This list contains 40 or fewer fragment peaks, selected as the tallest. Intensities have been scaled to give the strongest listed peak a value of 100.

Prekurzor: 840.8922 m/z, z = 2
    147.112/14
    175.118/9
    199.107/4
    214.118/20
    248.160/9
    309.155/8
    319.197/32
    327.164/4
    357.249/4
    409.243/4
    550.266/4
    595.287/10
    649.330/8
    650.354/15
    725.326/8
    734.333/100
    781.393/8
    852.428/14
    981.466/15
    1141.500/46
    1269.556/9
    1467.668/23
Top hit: VNPTQC(cam)EAMTMVATK
Conf.: 99%
PTMs: carbamidomethylation on C6 | Elemental formula: C68H117N19O24S3 | Error: +1.0 ppm | Matched intensity: 89% | Bonds covered: 10 of 14 | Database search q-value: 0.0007 | Neutral mass: 1679.770 Da | Order not shown by the fragments: V1-N2, P3-T4, T10-V12
Ion assignments:
  147.112 y1
  199.107 int. PT
  214.118 b2
  248.160 y2
  309.155 int. PTQ-H2O
  319.197 y3
  327.164 int. PTQ
  650.354 y6
  725.326 y13-H2O^2
  734.333 y13^2
  781.393 y7
  852.428 y8
  981.466 y9
  1141.500 y10
  1269.556 y11
  1467.668 y13

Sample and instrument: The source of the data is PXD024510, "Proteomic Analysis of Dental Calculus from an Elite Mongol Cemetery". Recorded for this sample: organism: Homo sapiens; material: dental calculus (archaeological); extract: SP3 protein extraction, trypsin digest. Proteolysis: trypsin. Run on Q Exactive.